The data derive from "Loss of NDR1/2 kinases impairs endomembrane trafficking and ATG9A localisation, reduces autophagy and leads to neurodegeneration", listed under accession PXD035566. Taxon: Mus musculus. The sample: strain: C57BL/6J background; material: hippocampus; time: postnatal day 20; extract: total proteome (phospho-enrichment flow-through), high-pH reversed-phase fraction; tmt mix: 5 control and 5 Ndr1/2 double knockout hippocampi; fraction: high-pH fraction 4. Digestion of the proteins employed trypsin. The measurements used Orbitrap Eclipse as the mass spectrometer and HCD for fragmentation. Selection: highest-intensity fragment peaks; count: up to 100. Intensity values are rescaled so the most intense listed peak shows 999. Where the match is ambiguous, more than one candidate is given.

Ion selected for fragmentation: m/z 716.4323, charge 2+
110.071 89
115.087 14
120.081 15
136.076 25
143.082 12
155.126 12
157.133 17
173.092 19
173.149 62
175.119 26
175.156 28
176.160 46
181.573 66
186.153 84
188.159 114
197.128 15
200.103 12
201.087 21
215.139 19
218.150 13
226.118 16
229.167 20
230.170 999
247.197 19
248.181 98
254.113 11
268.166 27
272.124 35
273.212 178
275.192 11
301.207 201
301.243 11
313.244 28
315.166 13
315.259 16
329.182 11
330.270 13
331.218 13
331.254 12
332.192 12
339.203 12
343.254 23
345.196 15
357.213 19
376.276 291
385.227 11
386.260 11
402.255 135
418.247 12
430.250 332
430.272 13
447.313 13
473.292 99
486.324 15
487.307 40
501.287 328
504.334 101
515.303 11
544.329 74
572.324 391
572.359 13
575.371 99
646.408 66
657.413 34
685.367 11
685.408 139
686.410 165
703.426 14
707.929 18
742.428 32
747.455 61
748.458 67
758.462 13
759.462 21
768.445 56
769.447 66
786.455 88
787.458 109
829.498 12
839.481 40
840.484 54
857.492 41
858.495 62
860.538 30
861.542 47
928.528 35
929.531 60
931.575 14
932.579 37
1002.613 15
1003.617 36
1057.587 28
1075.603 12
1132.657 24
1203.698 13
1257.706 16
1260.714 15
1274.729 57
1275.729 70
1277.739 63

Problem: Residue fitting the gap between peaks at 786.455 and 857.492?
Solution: The residue mass of alanine (A) is 71.037, which matches the gap of 71.037.

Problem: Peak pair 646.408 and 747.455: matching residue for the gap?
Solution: Subtraction gives 101.047, which matches the residue mass of threonine (T) (101.048).

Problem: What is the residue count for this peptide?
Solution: Its length is 10 residues.

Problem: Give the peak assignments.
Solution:
* 115.087 = int AA-CO
* 143.082 = int AA
* 173.092 = int TA
* 197.128 = int LT-H2O
* 200.103 = int AQ
* 201.087 = int EA
* 215.139 = int LT
* 230.170 = whole tag
* 254.113 = int EAA-H2O
* 272.124 = int EAA
* 273.212 = a(1)
* 301.207 = b(1)
* 357.213 = int AALT
* 376.276 = y(1)
* 402.255 = a(2)
* 430.250 = b(2)
* 473.292 = a(3)
* 486.324 = y(2)-H2O
* 487.307 = y(2)-NH3
* 501.287 = b(3)
* 504.334 = y(2)
* 544.329 = a(4)
* 572.324 = b(4)
* 575.371 = y(3)
* 646.408 = y(4)
* 657.413 = a(5)
* 685.408 = b(5)
* 747.455 = y(5)
* 758.462 = a(6)
* 768.445 = b(6)-H2O
* 786.455 = b(6)
* 829.498 = a(7)
* 839.481 = b(7)-H2O
* 857.492 = b(7)
* 860.538 = y(6)
* 928.528 = b(8)
* 931.575 = y(7)
* 1002.613 = y(8)

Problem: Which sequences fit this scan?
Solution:
1. (tmt)-AEAALTAAQK(tmt) [0.99]

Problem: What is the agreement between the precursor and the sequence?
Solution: The theoretical value, m/z 716.4322, yields a relative error of +0.1 ppm.

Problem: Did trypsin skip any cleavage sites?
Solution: Zero missed sites.